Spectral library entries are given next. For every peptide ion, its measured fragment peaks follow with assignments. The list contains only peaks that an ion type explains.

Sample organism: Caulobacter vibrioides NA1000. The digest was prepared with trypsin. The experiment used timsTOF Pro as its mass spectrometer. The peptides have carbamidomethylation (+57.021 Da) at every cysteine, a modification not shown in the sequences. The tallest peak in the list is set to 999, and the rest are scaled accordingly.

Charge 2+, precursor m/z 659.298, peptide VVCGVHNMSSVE
416.189 168 b4
527.228 352 b10-H2O++
652.320 206 b6
803.329 148 y7
984.457 254 b9
1053.457 999 b10-H2O
1071.472 573 b10
1119.463 499 y10
1152.531 246 b11-H2O
Probability correct: 99%